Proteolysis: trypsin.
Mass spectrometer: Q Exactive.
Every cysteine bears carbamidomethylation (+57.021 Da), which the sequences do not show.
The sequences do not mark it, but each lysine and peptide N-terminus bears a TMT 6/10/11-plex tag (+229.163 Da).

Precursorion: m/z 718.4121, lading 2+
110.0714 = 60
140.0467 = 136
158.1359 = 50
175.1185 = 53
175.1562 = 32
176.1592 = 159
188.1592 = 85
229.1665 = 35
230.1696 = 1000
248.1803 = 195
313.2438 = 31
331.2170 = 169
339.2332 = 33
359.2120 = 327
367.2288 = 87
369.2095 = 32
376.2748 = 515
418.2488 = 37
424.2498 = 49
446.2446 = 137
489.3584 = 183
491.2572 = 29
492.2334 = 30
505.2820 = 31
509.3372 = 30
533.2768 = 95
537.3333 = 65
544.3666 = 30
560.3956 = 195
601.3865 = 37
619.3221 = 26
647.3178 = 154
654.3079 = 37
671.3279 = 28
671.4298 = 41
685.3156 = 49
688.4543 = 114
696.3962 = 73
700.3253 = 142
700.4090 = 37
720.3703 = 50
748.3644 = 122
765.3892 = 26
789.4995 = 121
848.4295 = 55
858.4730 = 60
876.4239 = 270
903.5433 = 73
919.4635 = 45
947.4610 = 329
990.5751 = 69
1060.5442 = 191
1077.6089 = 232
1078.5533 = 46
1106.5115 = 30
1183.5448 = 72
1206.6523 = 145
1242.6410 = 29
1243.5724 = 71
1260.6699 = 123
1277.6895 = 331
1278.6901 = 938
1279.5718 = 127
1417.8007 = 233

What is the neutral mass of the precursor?
Computed: 1434.810 Da. Method: (m/z − 1.00728) × 2.

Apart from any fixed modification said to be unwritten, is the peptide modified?
No, nothing to report.

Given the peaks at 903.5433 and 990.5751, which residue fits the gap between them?
Peak-to-peak difference 87.0318; matches serine (S), residue mass 87.0320.

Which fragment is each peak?
m/z 376.27: y1
m/z 489.36: y2
m/z 560.40: y3
m/z 688.45: y4
m/z 789.50: y5
m/z 903.54: y6
m/z 990.58: y7
m/z 1077.61: y8
m/z 359.21: b1
m/z 446.24: b2
m/z 533.28: b3
m/z 647.32: b4
m/z 748.36: b5
m/z 876.42: b6
m/z 947.46: b7
m/z 1060.54: b8
m/z 671.43: y4-17
m/z 331.22: a1
m/z 418.25: a2
m/z 505.28: a3
m/z 619.32: a4
m/z 720.37: a5
m/z 848.43: a6
m/z 919.46: a7
m/z 230.17: whole tag

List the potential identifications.
ESSNTQALK
ID confidence: secure

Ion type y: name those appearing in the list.
y1, y2, y3, y4, y5, y6, y7 and y8.

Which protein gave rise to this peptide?
Exocyst complex component 8 (NEMVEDRAFT_v1g239067, A7RL74), residues 351 to 359.